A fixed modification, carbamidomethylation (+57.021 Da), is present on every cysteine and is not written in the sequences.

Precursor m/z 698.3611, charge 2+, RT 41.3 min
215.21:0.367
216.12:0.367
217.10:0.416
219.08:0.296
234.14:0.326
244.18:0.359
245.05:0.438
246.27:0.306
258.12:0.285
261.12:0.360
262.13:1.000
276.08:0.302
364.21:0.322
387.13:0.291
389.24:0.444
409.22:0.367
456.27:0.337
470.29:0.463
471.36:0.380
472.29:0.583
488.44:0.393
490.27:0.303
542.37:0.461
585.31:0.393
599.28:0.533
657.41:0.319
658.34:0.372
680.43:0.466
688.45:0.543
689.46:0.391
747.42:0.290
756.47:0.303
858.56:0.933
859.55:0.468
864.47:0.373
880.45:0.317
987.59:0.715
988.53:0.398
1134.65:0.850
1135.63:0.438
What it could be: {"FNFEGLAEVIEK": "99%"}
Elemental formula: C65H98N14O20 | Precursor error: -0.4 ppm
Fragment ions:
276.08,y2
389.24,y3
488.44,y4
688.45,y6
858.56,y8
987.59,y9
1134.65,y10
262.13,b2
409.22,b3
258.12,y2-H2O
244.18,b2-H2O
234.14,a2
859.55,y8 M+1
988.53,y9 M+1
1135.63,y10 M+1

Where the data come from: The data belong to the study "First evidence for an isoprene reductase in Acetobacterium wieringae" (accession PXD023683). The sample: organism: enrichment culture (Acetobacterium wieringae and Comamonas sp.); material: cells; medium: H2/bicarbonate minimal medium; treatment: isoprene; time: 10 days. Proteolytic enzyme: trypsin. The fragmentation method was HCD, and the measurements were made on Orbitrap Fusion Lumos. Fragment m/z values are accurate only to about 0.5.